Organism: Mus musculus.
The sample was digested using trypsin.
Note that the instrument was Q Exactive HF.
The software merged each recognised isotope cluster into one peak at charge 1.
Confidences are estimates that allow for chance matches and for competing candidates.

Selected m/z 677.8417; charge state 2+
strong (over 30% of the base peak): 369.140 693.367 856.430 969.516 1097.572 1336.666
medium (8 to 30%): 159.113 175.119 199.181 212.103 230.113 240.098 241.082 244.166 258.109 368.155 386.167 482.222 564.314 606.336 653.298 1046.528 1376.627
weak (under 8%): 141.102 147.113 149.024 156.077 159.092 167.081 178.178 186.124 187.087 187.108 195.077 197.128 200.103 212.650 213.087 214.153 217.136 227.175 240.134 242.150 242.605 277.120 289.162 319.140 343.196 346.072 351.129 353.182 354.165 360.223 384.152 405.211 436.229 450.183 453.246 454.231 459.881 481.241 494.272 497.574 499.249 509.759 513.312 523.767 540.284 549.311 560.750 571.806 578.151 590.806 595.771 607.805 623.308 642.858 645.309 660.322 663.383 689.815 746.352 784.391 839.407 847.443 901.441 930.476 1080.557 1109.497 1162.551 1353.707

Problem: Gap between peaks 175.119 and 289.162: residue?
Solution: The gap is 114.043, which matches asparagine (N), residue mass 114.043.

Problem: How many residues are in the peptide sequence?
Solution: 11 amino acid residues.

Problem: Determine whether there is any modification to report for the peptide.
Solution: No, none to report.

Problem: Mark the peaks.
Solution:
175.119	y1+ +R
289.162	y2+ +N
436.229	y3+ +F
549.311	y4+ +L
606.336	y5+ +G
693.367	y6+ +S
856.430	y7+ +Y
969.516	y8+ +L
1097.572	y9+ +Q
258.109	b2+ +QE
386.167	b3+ +Q
499.249	b4+ +L
839.407	y7-NH3+
540.284	y9-H2O++
240.098	b2-H2O+
241.082	b2-NH3+
368.155	b3-H2O+
369.140	b3-NH3+
481.241	b4-H2O+
482.222	b4-NH3+
901.441	b8-H2O+
1162.551	b10-H2O+
230.113	a2+
214.153	int(QL-CO)
242.150	int(QL)
405.211	int(QLY)

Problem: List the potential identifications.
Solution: QEQLYSGLFNR
Posterior probability: 0.99

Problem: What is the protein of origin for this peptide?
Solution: SWI/SNF-related matrix-associated actin-dependent regulator of chromatin subfamily A containing DEAD/H box 1 (Smarcad1, Q04692), residues 742 to 752.